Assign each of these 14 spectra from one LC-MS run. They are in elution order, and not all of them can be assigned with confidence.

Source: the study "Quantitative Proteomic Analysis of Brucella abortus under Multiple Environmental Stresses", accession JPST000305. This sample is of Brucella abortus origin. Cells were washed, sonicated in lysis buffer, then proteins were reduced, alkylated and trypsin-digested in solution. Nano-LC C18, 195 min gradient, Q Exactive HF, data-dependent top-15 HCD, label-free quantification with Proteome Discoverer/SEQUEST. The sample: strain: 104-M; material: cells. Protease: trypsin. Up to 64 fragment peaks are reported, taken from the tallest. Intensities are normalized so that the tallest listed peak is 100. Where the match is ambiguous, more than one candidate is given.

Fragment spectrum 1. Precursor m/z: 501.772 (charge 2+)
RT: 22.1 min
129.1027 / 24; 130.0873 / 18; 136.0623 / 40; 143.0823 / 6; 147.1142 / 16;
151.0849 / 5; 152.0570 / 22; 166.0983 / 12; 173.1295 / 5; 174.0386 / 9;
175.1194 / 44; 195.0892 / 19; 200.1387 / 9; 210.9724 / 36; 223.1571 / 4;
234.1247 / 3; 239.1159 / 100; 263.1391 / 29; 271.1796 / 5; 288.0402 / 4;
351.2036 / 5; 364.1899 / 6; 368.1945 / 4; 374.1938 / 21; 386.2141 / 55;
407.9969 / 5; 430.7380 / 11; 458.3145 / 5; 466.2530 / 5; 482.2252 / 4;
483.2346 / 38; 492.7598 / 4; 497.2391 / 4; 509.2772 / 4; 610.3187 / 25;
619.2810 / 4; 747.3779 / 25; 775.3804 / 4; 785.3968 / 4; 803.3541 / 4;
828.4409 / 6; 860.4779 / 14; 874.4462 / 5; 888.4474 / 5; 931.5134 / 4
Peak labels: 147.1142 y1, 497.2391 y5, 610.3187 y6, 747.3779 y7, 374.1938 y7++, 860.4779 y8, 430.7380 y8++, 931.5134 y9, 466.2530 y9++, 143.0823 b2, 785.3968 b8, 129.1027 y1-H2O, 130.0873 y1-NH3, 200.1387 y2-H2O, 492.7598 parent-H2O++
Potential peptides:
#1 AALHLEAGAK + a sodium ion in place of a proton (+21.982 Da) (site open), 90%

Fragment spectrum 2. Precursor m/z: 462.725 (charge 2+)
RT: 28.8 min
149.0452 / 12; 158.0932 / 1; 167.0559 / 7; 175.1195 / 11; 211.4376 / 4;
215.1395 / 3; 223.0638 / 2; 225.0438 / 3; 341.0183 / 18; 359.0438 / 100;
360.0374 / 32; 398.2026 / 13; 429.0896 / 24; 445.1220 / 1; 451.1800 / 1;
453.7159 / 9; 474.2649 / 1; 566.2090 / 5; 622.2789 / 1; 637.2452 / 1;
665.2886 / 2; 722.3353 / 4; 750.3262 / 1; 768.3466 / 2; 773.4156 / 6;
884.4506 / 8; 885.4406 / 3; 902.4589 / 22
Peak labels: 175.1195 y1, 474.2649 y4, 773.4156 y7, 451.1800 b4, 566.2090 b5, 637.2452 b6, 750.3262 b7, 158.0932 y1-NH3, 722.3353 a7, 453.7159 parent-H2O++
Potential peptides:
#1 ELGEDAIR with a sodium ion in place of a proton (+21.982 Da) (unlocalised), 40%

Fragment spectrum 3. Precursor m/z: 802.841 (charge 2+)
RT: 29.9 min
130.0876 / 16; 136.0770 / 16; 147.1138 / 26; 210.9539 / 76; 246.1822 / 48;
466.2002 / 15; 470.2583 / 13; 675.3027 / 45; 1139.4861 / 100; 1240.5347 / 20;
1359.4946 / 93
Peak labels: 147.1138 y1, 246.1822 y2, 1139.4861 y11, 1240.5347 y12, 466.2002 b5, 1359.4946 b14, 130.0876 y1-NH3, 136.0770 immonium Y
Potential peptides:
#1 GGSYTPDDVEGSGDVK + a sodium ion in place of a proton (+21.982 Da) (site open), 40%

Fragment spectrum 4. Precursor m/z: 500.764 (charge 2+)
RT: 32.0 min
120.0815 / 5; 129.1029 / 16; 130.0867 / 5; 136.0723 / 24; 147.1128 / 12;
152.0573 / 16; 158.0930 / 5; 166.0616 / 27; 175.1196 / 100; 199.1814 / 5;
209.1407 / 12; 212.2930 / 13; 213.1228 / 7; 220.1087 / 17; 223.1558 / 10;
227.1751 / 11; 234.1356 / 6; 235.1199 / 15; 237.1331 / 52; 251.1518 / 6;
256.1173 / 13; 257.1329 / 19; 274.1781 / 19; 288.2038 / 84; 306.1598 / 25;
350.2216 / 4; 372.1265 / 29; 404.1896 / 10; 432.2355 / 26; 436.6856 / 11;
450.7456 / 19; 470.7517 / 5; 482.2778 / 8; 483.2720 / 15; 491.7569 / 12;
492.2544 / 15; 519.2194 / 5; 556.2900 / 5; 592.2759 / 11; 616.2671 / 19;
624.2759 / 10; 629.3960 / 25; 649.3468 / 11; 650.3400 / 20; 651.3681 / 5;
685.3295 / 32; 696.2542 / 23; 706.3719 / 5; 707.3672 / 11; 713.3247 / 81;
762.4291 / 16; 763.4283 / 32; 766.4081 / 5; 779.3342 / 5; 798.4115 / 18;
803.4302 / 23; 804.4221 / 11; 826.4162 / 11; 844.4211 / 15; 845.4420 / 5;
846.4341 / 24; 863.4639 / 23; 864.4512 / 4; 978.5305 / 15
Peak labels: 175.1196 y1, 288.2038 y2, 629.3960 y5, 766.4081 y6, 863.4639 y7, 432.2355 y7++, 235.1199 b2, 372.1265 b3, 713.3247 b6, 826.4162 b7, 158.0930 y1-NH3, 846.4341 y7-NH3, 685.3295 a6, 798.4115 a7, 491.7569 parent-H2O++, 492.2544 parent-NH3++
Potential peptides:
#1 HPDIVELR with a sodium ion in place of a proton (+21.982 Da) (unlocalised), 90%

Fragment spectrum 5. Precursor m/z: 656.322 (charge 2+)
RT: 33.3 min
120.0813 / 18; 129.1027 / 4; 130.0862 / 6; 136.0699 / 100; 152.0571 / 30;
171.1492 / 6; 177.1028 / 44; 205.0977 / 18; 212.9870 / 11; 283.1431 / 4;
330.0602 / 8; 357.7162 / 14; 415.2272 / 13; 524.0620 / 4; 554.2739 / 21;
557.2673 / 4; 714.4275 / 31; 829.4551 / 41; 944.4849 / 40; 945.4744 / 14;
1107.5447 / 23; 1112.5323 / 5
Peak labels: 714.4275 y7, 357.7162 y7++, 829.4551 y8, 415.2272 y8++, 944.4849 y9, 1107.5447 y10, 554.2739 y10++, 205.0977 b2, 129.1027 y1-H2O, 130.0862 y1-NH3, 177.1028 a2, 120.0813 immonium F
Potential peptides:
#1 GFYDN(deam)GRPLGSK, 90%
Explained intensity: 60%
Backbone bonds with an ion: 4 of 11
Residues the ladder does not order: G1-F2, G6-K12

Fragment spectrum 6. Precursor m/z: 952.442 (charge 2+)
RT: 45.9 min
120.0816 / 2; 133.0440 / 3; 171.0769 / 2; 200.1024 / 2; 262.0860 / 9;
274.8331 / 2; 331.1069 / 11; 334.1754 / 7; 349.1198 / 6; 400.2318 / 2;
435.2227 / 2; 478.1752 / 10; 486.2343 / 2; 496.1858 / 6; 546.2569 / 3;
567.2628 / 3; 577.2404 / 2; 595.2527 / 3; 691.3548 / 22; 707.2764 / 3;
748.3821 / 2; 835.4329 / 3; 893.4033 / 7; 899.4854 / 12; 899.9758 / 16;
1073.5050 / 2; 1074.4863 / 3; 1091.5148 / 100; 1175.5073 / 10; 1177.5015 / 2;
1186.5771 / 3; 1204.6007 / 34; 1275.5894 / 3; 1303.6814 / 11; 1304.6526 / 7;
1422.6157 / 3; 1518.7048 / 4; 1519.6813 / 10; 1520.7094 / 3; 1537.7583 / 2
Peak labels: 400.2318 y3, 1175.5073 y10, 1518.7048 y13, 200.1024 b2, 120.0816 immonium F, 133.0440 immonium C(cam)
Potential peptides:
#1 QAANPFVANDC(cam)DLSPQR picked at isotope +1, 25%
#2 QAAN(deam)PFVANDC(cam)DLSPQR, 5%
Deamidation and a 13C precursor both add about 1 Da.

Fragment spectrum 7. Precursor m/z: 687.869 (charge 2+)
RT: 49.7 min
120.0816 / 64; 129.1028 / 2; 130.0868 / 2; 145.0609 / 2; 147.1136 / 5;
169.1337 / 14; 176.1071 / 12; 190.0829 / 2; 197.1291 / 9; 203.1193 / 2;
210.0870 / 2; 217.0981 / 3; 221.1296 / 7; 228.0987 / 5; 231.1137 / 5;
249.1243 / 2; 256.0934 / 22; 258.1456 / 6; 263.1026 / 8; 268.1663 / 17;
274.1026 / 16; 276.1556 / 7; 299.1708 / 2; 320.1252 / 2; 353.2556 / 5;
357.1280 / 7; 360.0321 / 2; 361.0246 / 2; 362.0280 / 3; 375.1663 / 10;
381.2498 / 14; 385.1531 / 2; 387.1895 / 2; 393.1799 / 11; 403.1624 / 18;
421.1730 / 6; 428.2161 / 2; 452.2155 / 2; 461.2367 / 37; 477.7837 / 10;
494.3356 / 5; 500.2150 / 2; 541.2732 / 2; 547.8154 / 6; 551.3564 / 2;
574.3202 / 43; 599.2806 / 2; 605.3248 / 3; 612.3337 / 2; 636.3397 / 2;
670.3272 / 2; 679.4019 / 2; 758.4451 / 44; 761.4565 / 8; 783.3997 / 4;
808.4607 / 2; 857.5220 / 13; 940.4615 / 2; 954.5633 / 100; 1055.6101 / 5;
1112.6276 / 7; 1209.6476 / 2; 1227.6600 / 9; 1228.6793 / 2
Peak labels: 147.1136 y1, 276.1556 y2, 461.2367 y4, 574.3202 y5, 758.4451 y7, 954.5633 y9, 477.7837 y9++, 1055.6101 y10, 1112.6276 y11, 1227.6600 y12, 263.1026 b2, 320.1252 b3, 421.1730 b4, 129.1028 y1-H2O, 130.0868 y1-NH3, 258.1456 y2-H2O, 387.1895 y3-NH3, 547.8154 y11-H2O++, 1209.6476 y12-H2O, 605.3248 y12-H2O++, 403.1624 b4-H2O, 500.2150 b5-H2O, 599.2806 b6-H2O, 670.3272 b7-H2O, 783.3997 b8-H2O, 393.1799 a4, 169.1337 int PV-CO, 197.1291 int PV, 256.0934 int N(deam)GT-H2O, 268.1663 int PVA, 274.1026 int N(deam)GT, 299.1708 int IGQ, 381.2498 int PVAI, 428.2161 int IGQE, 494.3356 int PVAII, 551.3564 int PVAIIG, 120.0816 immonium F
Potential peptides:
#1 FN(deam)GTPVAIIGQEK, 99%
Explained intensity: 82%
Backbone bonds with an ion: 9 of 12
Residues the ladder does not order: P5-V6, A7-I8, G10-Q11

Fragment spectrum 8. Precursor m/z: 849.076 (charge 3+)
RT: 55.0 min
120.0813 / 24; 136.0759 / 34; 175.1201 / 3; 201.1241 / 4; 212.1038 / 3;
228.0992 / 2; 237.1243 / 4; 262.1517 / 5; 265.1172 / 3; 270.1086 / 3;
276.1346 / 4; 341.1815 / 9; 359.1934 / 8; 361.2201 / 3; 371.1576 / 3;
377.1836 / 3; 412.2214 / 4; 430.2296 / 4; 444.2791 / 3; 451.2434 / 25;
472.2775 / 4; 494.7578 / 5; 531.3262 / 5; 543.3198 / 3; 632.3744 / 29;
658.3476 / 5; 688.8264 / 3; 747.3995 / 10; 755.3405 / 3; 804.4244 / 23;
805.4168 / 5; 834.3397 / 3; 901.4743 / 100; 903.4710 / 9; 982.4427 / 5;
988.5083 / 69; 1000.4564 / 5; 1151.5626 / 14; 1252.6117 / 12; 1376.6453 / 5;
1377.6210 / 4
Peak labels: 175.1201 y1, 262.1517 y2, 361.2201 y3, 531.3262 y5, 632.3744 y6, 747.3995 y7, 804.4244 y8, 901.4743 y9, 451.2434 y9++, 988.5083 y10, 494.7578 y10++, 1151.5626 y11, 1252.6117 y12, 201.1241 b2, 359.1934 b4, 472.2775 b5, 543.3198 b6, 658.3476 b7, 341.1815 b4-H2O, 1000.4564 b11-H2O, 1376.6453 b14-H2O, 1377.6210 b14-NH3, 444.2791 a5, 237.1243 int TY-CO, 265.1172 int TY, 270.1086 int PGD, 276.1346 int FQ, 371.1576 int PGDT, 377.1836 int TFQ, 120.0813 immonium F, 136.0759 immonium Y
Potential peptides:
#1 ISGTLADN(deam)GSTFQTYSPGDTGLVSR, 90%
Explained intensity: 91%
Backbone bonds with an ion: 16 of 24
Residues the ladder does not order: I1-S2, G3-T4, N8-Q13, G21-L22

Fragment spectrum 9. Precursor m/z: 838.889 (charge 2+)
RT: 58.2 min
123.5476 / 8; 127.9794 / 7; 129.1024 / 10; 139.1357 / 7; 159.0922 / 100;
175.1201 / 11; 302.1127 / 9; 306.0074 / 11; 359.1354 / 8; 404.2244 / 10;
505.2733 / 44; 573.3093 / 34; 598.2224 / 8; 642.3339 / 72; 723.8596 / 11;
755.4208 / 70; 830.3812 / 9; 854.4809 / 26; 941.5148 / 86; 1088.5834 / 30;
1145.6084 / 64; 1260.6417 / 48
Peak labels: 175.1201 y1, 404.2244 y4, 505.2733 y5, 642.3339 y6, 755.4208 y7, 854.4809 y8, 941.5148 y9, 1088.5834 y10, 1145.6084 y11, 573.3093 y11++, 1260.6417 y12, 723.8596 y13++, 830.3812 parent-NH3++, 302.1127 int DW, 359.1354 int WN(deam)G, 159.0922 immonium W
Potential peptides:
#1 DDWN(deam)GFSVLHTAASR, 90%
Explained intensity: 93%
Backbone bonds with an ion: 11 of 14
Residues the ladder does not order: A12-S14

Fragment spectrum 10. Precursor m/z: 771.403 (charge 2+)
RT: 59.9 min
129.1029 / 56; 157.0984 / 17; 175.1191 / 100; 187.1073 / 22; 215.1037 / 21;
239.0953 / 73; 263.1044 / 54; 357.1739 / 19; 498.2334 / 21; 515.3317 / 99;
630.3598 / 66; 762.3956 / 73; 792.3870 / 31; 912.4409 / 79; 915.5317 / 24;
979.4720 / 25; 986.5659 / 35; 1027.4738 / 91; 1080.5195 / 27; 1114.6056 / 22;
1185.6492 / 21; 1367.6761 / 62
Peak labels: 175.1191 y1, 515.3317 y4, 630.3598 y5, 498.2334 b4, 912.4409 b8, 1027.4738 b9, 1367.6761 b12, 762.3956 parent-H2O++, 187.1073 int VD-CO, 215.1037 int VD
Potential peptides:
#1 AKFESLVDDLVQR with a sodium ion in place of a proton (+21.982 Da) (unlocalised), 40%

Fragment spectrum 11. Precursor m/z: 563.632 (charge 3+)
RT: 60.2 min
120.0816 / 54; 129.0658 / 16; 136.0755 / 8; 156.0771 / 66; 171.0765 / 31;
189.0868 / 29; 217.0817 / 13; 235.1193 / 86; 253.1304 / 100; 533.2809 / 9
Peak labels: 156.0771 y1, 253.1304 y2, 217.0817 b2, 235.1193 y2-H2O, 189.0868 a2, 120.0816 immonium F
Potential peptides:
#1 TDGQPHLVLNFITPH, 60%

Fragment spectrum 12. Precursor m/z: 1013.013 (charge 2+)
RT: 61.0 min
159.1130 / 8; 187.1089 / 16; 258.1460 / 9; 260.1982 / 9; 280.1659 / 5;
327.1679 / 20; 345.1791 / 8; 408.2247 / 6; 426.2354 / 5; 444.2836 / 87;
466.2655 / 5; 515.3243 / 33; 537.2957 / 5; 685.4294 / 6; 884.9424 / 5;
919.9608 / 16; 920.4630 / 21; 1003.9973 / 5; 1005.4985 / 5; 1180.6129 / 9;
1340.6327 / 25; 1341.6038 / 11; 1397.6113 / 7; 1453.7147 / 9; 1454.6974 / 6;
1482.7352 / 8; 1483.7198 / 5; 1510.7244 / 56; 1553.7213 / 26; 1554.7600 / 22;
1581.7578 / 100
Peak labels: 260.1982 y2, 444.2836 y4, 515.3243 y5, 685.4294 y7, 1180.6129 y11, 1340.6327 y12, 1453.7147 y13, 919.9608 y18++, 187.1089 b2, 258.1460 b3, 345.1791 b4, 1397.6113 b14, 1510.7244 b15, 1581.7578 b16, 327.1679 b4-H2O, 426.2354 b5-H2O, 159.1130 a2, 1003.9973 parent-H2O++, 920.4630 y18++ isotope
Potential peptides:
#1 SVASVAGLC(cam)EAC(cam)IGIAPSLK plus a sodium ion in place of a proton (+21.982 Da), site not determined, 90%

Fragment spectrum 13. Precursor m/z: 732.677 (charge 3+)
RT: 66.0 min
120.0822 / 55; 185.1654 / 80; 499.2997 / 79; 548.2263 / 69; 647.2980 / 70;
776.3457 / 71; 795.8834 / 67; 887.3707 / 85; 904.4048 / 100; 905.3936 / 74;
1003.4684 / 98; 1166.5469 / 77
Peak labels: 548.2263 y4, 647.2980 y5, 776.3457 y6, 904.4048 y7, 1003.4684 y8, 887.3707 y7-NH3, 120.0822 immonium F
Potential peptides:
#1 VSDGPFASFN(deam)GIVQEVDEER, 90%
Explained intensity: 59%
Backbone bonds with an ion: 5 of 19
Residues the ladder does not order: V1-I12, D17-R20

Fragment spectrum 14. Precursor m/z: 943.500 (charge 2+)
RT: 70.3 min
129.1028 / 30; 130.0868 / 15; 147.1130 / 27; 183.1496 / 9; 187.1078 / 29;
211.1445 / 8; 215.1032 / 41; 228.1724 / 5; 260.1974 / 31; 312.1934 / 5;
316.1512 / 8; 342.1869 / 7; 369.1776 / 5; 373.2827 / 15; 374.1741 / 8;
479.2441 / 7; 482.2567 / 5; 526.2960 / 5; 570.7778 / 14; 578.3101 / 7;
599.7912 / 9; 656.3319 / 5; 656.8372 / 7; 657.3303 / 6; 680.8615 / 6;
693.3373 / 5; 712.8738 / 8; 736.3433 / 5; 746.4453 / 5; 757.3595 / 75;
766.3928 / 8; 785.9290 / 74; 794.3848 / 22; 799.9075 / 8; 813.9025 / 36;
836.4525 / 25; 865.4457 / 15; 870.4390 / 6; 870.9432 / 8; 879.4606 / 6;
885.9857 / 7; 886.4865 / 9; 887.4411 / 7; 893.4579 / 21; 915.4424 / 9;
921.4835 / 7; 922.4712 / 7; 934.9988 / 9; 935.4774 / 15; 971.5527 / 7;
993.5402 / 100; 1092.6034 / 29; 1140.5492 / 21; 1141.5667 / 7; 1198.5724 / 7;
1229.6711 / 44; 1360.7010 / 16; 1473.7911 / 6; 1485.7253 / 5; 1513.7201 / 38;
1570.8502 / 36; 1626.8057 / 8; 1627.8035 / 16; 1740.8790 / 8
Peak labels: -
Potential peptides: unassigned